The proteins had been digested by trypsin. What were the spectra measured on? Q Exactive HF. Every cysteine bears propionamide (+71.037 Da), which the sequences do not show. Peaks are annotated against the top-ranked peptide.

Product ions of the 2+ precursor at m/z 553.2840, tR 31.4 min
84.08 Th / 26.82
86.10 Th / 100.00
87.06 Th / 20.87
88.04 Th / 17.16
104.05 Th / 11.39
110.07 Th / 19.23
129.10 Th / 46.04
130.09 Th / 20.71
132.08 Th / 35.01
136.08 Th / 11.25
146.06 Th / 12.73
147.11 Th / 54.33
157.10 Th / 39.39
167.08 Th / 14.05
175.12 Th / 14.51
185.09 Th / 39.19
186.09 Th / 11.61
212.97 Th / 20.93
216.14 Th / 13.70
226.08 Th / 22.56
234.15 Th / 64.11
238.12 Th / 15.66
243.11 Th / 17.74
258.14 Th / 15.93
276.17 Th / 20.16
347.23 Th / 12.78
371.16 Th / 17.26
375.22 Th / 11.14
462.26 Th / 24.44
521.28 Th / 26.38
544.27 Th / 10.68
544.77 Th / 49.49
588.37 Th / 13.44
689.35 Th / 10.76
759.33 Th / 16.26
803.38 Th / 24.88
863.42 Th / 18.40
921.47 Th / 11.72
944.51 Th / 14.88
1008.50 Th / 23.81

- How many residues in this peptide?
  Residues: 11.

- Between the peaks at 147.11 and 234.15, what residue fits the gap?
  Gap of 87.04 observed, consistent with residue mass 87.03 for serine (S).

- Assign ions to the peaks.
  147.11 -> y1 +K; 234.15 -> y2 +S; 347.23 -> y3 +I; 588.37 -> y6 +GAL; 921.47 -> y9 +ADM[Oxidation]; 1008.50 -> y10 +S; 185.09 -> b2 +PS; 371.16 -> b4 +AD; 759.33 -> b8; 129.10 -> y1-H2O; 130.09 -> y1-NH3; 216.14 -> y2-H2O; 944.51 -> y10-CH4SO; 167.08 -> b2-H2O; 238.12 -> b3-H2O; 157.10 -> a2; 521.28 -> p-CH4SO^2+; 544.27 -> p-H2O^2+; 544.77 -> p-NH3^2+; 84.08 -> immonium K-NH3; 86.10 -> immonium L/I; 88.04 -> immonium D; 104.05 -> immonium M

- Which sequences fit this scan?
  PSADM[Oxidation]GALISK
Estimated probability: 99%

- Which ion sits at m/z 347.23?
  m/z 347.23 is assigned as y3, that is, the last 3 residues (ISK), charge 1+.

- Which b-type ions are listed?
  b2, b4 and b8.

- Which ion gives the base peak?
  Peak m/z 86.10 -> immonium L/I: the immonium ion of leucine or isoleucine.

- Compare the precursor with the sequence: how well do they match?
  The m/z should be 553.2815 in theory, so the error is +4.5 ppm.